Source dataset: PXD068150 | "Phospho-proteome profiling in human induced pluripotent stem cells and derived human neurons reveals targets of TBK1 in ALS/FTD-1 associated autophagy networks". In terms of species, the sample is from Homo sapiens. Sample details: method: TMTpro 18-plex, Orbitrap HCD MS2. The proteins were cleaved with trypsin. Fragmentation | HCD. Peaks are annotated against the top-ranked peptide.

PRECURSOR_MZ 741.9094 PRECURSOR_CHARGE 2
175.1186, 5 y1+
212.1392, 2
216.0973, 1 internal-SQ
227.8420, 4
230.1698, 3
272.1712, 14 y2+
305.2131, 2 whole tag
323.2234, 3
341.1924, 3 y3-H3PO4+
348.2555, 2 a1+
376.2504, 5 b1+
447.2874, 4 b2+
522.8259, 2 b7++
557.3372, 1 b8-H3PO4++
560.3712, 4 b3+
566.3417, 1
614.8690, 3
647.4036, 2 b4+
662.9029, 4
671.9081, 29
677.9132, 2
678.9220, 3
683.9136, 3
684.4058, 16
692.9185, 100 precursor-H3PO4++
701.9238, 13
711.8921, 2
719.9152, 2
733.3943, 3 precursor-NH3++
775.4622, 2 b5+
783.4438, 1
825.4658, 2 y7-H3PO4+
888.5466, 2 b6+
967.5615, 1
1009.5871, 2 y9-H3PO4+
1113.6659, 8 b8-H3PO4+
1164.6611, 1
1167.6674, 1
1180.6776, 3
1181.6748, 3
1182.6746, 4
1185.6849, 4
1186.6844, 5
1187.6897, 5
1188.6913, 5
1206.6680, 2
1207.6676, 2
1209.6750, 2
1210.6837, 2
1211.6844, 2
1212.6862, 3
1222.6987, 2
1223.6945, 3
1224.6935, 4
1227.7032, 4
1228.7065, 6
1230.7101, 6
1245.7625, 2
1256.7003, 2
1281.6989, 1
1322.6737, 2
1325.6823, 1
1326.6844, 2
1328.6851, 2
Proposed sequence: [TMTpro]-AAISQLRS[Phospho]PR (99%)
Modified residues: a TMTpro tag on the N-terminus and phosphorylation on S8; Formula: C54[13C]7H109N18[15N]2O20P; Precursor mass error: +0.2 ppm; Protein: Serine/threonine-protein kinase OSR1 (OXSR1, O95747); Species: Homo sapiens; Neutral mass: 1481.804 Da; Residues the ladder does not order: none